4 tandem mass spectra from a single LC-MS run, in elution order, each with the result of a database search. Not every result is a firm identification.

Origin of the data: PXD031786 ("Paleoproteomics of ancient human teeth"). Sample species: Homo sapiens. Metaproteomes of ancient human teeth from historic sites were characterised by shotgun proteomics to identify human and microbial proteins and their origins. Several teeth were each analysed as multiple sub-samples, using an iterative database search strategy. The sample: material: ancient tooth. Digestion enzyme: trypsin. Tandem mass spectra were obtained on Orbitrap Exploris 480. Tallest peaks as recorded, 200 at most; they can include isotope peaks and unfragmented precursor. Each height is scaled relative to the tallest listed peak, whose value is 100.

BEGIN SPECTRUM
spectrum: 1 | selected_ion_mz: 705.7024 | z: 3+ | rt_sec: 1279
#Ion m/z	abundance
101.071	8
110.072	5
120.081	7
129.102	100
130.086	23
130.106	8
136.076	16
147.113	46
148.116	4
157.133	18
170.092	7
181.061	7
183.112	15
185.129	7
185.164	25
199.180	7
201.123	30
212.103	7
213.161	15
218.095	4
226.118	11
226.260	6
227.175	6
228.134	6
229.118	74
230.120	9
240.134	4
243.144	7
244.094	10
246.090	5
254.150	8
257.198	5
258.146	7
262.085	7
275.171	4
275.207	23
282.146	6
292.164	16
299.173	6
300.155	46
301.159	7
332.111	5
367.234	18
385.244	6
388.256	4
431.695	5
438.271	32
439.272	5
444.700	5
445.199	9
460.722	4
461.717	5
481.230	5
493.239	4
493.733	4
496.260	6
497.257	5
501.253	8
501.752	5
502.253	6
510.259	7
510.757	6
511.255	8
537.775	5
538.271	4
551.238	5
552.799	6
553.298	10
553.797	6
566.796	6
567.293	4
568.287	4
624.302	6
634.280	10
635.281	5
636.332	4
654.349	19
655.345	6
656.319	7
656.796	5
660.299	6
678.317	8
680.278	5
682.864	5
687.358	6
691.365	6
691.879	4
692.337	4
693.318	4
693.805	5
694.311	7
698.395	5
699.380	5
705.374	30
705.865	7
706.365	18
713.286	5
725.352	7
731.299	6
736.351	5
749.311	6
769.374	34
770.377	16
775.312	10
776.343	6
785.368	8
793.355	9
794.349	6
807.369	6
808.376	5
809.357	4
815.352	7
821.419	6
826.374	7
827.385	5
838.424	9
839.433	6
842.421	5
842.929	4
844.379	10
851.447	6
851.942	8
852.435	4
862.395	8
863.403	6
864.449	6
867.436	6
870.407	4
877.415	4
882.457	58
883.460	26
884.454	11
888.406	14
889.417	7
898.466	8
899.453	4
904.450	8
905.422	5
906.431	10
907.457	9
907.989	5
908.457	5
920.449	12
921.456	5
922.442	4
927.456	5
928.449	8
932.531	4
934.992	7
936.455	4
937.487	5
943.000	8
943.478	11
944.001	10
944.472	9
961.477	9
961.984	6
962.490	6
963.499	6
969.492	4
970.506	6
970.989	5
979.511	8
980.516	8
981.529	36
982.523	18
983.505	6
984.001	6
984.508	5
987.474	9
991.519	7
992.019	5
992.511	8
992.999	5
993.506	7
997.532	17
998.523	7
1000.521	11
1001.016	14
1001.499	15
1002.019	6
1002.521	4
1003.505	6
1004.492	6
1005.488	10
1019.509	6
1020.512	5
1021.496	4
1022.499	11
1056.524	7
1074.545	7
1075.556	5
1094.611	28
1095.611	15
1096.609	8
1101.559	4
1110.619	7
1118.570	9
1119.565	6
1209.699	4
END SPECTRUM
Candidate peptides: not identified

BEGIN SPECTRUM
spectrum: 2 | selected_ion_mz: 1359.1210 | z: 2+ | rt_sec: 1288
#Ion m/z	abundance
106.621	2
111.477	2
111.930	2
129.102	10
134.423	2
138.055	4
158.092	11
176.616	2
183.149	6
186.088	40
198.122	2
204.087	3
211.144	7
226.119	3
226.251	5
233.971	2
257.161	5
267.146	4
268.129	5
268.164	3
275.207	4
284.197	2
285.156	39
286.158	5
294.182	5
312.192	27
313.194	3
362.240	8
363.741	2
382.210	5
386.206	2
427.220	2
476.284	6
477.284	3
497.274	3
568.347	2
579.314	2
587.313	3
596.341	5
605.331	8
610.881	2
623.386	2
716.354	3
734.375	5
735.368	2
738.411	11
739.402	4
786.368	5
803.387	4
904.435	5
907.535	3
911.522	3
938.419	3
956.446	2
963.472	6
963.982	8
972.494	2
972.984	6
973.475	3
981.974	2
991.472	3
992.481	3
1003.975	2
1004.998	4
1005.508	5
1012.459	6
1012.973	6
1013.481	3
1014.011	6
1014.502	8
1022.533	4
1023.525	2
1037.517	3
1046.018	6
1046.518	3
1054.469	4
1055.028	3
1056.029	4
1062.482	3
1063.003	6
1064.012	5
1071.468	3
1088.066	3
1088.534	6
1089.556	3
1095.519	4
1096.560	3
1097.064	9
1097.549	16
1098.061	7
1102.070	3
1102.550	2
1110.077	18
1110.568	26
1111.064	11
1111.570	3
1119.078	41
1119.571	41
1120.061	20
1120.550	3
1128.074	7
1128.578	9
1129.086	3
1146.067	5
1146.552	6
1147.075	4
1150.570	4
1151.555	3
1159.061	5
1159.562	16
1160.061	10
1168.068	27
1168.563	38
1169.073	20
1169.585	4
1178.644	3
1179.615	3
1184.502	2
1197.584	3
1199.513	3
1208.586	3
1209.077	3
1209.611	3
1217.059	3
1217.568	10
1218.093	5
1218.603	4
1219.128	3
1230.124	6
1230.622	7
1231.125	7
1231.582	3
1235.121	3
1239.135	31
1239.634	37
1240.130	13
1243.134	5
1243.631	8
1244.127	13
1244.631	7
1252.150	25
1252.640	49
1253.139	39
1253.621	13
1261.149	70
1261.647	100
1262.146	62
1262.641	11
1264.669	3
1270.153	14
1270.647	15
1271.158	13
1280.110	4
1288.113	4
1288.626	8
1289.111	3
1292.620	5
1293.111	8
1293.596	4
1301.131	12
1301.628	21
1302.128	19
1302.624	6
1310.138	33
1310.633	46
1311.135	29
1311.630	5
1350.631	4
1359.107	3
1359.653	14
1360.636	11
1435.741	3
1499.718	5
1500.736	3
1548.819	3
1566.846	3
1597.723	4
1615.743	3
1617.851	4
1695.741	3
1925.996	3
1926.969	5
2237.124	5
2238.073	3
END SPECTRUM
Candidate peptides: {"NAVPITPT[Phospho]LN[Deamidated]REQLS[Phospho]TSEENSKK": "probable, 85%"}
Mass error: -3.1 ppm; Species: Bos taurus
Peak identities:
| m/z | ion |
|---|---|
| 1310.633 | parent-H3PO4^2 M+1 |
| 186.088 | b2 |
| 285.156 | b3 |
| 1168.563 | y20-H3PO4^2 M+1 |
| 1310.138 | parent-H3PO4^2 |
| 1311.135 | parent-H3PO4^2 M+2 |
| 1168.068 | y20-H3PO4^2 |
| 312.192 | internal PIT |
| 1169.073 | y20-H3PO4^2 M+2 |
| 158.092 | a2 |
| 129.102 | y1-H2O |
| 362.240 | y3 |
| 605.331 | y5 |
| 476.284 | y4 |
| 1063.003 | y18-H3PO4^2 |
| 1012.459 | y17-H3PO4^2 |
| 294.182 | internal PIT-H2O |
| 286.158 | b3 M+1 |
| 1311.630 | parent-H3PO4^2 M+3 |
| 596.341 | b6 |
| 257.161 | a3 |
| 904.435 | y8-H2O |
| 382.210 | b4 |
| 734.375 | y6 |
| 268.129 | b3-NH3 |
| 803.387 | y7-H2O |
| 267.146 | b3-H2O |
| 275.207 | y2 |
| 1597.723 | y13-H2O |
| 1169.585 | y20-H3PO4^2 M+3 |
| 1293.596 | y22-NH3^2 |
| 1350.631 | parent-NH3^2 |
| 587.313 | y5-H2O |
| 992.481 | y9-H3PO4 M+1 |
| 1615.743 | y13 |
| 991.472 | y9-H3PO4 |
| 313.194 | internal PIT M+1 |
| 716.354 | y6-H2O |
| 1217.059 | y20^2 |
| 2238.073 | y19-H3PO4 |
| 268.164 | internal AVP |
| 477.284 | y4 M+1 |
| 568.347 | a6 |
| 579.314 | b6-NH3 |

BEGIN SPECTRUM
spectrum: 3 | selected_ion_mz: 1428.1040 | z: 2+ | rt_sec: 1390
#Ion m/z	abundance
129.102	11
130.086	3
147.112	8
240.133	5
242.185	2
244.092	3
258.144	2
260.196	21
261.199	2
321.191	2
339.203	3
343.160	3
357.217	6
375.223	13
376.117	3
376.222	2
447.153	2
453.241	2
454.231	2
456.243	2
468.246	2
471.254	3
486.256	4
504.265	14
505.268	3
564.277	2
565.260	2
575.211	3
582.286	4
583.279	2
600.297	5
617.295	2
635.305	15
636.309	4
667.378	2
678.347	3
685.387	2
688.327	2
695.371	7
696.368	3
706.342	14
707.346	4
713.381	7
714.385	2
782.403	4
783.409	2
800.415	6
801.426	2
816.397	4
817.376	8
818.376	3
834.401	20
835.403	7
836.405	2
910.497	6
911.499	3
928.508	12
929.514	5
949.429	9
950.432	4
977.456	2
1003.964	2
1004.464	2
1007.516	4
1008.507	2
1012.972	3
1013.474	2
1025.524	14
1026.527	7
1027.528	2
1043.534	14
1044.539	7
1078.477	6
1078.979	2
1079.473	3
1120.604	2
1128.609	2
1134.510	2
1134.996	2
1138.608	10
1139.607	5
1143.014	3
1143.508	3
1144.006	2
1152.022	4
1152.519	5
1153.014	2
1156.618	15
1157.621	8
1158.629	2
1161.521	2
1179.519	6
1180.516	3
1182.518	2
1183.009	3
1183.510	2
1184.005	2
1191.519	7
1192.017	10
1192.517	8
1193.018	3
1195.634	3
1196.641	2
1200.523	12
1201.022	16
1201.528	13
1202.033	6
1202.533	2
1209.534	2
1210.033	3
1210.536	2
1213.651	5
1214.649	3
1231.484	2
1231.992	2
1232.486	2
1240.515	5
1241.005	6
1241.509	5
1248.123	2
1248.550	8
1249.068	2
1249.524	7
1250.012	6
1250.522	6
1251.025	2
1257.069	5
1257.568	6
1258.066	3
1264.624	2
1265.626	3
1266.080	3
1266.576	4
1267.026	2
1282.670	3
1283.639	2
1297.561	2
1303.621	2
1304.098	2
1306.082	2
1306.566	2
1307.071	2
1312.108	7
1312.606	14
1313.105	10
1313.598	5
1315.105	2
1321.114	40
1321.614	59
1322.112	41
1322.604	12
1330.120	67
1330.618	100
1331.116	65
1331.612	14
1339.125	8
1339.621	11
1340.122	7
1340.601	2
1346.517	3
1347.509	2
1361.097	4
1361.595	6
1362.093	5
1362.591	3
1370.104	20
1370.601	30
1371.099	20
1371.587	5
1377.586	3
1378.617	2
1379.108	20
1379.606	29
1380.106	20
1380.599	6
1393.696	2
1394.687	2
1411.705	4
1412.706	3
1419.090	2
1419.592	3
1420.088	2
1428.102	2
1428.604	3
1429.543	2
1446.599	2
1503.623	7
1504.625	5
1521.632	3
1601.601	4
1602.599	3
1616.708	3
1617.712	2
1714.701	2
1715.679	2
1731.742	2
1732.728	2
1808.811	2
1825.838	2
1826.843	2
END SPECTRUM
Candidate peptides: {"EKVNELSKDIGS[Phospho]ES[Phospho]TEDQAMEDIK": "probable, 95%"}
Mass error: +2.3 ppm; Species: Bos taurus
Peak identities:
| m/z | ion |
|---|---|
| 1379.606 | parent-H3PO4^2 M+1 |
| 260.196 | y2 |
| 834.401 | y7 |
| 1379.108 | parent-H3PO4^2 |
| 1380.106 | parent-H3PO4^2 M+2 |
| 1156.618 | b10 |
| 635.305 | y5 |
| 1043.534 | b9 |
| 706.342 | y6 |
| 504.265 | y4 |
| 1025.524 | b9-H2O |
| 375.223 | y3 |
| 928.508 | b8 |
| 129.102 | y1-H2O |
| 1138.608 | b10-H2O |
| 949.429 | y8 |
| 817.376 | y7-NH3 |
| 1248.550 | y11-H3PO4 |
| 147.112 | y1 |
| 1157.621 | b10 M+1 |
| 1249.524 | b22-H3PO4^2 |
| 713.381 | b6 |
| 835.403 | y7 M+1 |
| 695.371 | b6-H2O |
| 1026.527 | b9-H2O M+1 |
| 1044.539 | b9 M+1 |
| 1179.519 | y10 |
| 1078.477 | y9 |
| 800.415 | b7 |
| 910.497 | b8-H2O |
| 1380.599 | parent-H3PO4^2 M+3 |
| 1139.607 | b10-H2O M+1 |
| 240.133 | b2-H2O |
| 600.297 | b5 |
| 929.514 | b8 M+1 |
| 1411.705 | b13-H3PO4 |
| 782.403 | b7-H2O |
| 582.286 | b5-H2O |
| 1601.601 | y14-H3PO4 |
| 707.346 | y6 M+1 |
| 950.432 | y8 M+1 |
| 486.256 | y4-H2O |
| 816.397 | y7-H2O |
| 636.309 | y5 M+1 |
| 339.203 | b3-H2O |
| 1282.670 | b12-H3PO4 |
| 696.368 | b6-H2O M+1 |
| 1419.592 | parent-H2O^2 M+1 |
| 1195.634 | b11-H2O |
| 376.117 | internal MED |
| 1079.473 | y9 M+1 |
| 471.254 | b4 |
| 244.092 | internal NE |
| 343.160 | internal VNE |
| 911.499 | b8-H2O M+1 |
| 1377.586 | y12-H3PO4 |
| 1428.604 | parent^2 M+1 |
| 1602.599 | y14-H3PO4 M+1 |
| 818.376 | y7-NH3 M+1 |
| 130.086 | y1-NH3 |
| 1346.517 | y11 |
| 1180.516 | y10 M+1 |
| 505.268 | y4 M+1 |
| 1412.706 | b13-H3PO4 M+1 |
| 258.144 | b2 |
| 714.385 | b6 M+1 |
| 447.153 | internal AMED |
| 261.199 | y2 M+1 |
| 1196.641 | b11-H2O M+1 |
| 1419.090 | parent-H2O^2 |
| 1158.629 | b10 M+2 |
| 783.409 | b7-H2O M+1 |
| 688.327 | y6-H2O |
| 685.387 | a6 |
| 1420.088 | parent-H2O^2 M+2 |
| 617.295 | y5-H2O |
| 456.243 | internal VNEL |
| 242.185 | y2-H2O |
| 453.241 | b4-H2O |
| 836.405 | y7 M+2 |
| 454.231 | b4-NH3 |
| 1428.102 | parent^2 |
| 1027.528 | b9-H2O M+2 |
| 1347.509 | y11 M+1 |

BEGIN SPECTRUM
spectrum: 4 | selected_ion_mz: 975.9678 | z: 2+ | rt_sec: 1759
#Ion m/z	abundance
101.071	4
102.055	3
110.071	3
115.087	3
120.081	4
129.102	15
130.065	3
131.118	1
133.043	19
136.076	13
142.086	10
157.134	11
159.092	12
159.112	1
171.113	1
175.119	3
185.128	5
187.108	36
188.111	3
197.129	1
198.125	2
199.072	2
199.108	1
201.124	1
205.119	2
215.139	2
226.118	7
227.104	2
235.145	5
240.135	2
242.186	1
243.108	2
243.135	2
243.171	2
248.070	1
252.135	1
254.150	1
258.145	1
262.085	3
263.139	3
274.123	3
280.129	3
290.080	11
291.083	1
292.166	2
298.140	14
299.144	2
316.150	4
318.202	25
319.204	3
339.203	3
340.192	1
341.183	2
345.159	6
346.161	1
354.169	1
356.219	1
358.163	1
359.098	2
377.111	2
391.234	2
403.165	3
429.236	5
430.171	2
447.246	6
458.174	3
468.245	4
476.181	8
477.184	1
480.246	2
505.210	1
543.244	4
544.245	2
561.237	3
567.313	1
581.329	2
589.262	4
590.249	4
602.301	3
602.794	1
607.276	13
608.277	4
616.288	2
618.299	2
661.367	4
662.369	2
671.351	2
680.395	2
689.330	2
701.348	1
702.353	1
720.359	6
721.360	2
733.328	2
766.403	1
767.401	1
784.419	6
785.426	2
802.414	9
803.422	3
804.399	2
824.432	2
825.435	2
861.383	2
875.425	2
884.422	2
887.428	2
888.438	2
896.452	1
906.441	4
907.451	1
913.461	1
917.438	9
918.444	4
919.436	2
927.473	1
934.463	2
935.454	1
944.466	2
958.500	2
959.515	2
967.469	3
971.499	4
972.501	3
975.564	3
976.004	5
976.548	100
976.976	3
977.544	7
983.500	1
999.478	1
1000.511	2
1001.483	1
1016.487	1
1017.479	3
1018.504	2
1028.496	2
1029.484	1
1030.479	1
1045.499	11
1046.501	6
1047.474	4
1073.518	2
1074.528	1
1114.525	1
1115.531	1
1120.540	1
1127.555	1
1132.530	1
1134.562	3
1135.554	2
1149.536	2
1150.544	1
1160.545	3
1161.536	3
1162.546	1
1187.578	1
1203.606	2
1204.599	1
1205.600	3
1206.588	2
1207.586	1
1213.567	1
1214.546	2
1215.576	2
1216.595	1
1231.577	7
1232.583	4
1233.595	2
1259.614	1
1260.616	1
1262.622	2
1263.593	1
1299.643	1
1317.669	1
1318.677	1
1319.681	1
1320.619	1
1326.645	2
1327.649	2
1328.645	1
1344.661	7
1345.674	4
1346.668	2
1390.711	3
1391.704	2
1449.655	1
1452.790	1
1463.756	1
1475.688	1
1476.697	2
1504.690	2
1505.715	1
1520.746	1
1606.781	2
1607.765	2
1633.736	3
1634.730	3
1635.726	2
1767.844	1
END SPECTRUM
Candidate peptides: {"ALC[Carbamidomethyl]SEKLDQWLC[Carbamidomethyl]EK[Carboxymethyl]L": "likely, 75%"}
Peak identities:
| m/z | ion |
|---|---|
| 318.202 | y2 |
| 133.043 | Imm-C(cam) |
| 607.276 | y4 |
| 159.092 | Imm-W |
| 157.134 | a2 |
| 1045.499 | b9 |
| 802.414 | b7 |
| 917.438 | b8 |
| 476.181 | internal C[Carbamidomethyl]EK[Carboxymethyl] |
| 1231.577 | b10 |
| 1344.661 | b11 |
| 345.159 | b3 |
| 720.359 | y5 |
| 447.246 | y3 |
| 1046.501 | b9 M+1 |
| 185.128 | b2 |
| 429.236 | y3-H2O |
| 1232.583 | b10 M+1 |
| 1345.674 | b11 M+1 |
| 608.277 | y4 M+1 |
| 101.071 | Imm-Q |
| 918.444 | b8 M+1 |
| 906.441 | y6 |
| 589.262 | y4-H2O |
| 590.249 | y4-NH3 |
| 458.174 | internal C[Carbamidomethyl]EK[Carboxymethyl]-H2O |
| 319.204 | y2 M+1 |
| 1017.479 | y7-NH3 |
| 102.055 | Imm-E |
| 1633.736 | b13 |
| 1390.711 | y10 |
| 803.422 | b7 M+1 |
| 561.237 | b5 |
| 1634.730 | b13 M+1 |
| 403.165 | internal LC[Carbamidomethyl]E |
| 689.330 | b6 |
| 1327.649 | b11-H2O M+1 |
| 616.288 | b10^2 |
| 1606.781 | y12 |
| 721.360 | y5 M+1 |
| 1504.690 | b12 |
| 1391.704 | y10 M+1 |
| 1214.546 | b10-NH3 |
| 377.111 | internal C[Carbamidomethyl]SE |
| 1233.595 | b10 M+2 |
| 1326.645 | b11-H2O |
| 1635.726 | b13 M+2 |
| 430.171 | internal DQW |
| 1346.668 | b11 M+2 |
| 1476.697 | a12 |
| 907.451 | y6 M+1 |
| 477.184 | internal C[Carbamidomethyl]EK[Carboxymethyl] M+1 |
| 505.210 | internal C[Carbamidomethyl]SEK |
| 1016.487 | y7-H2O |
| 702.353 | y5-H2O |
| 346.161 | b3 M+1 |
| 1213.567 | b10-H2O |
| 1328.645 | b11-H2O M+2 |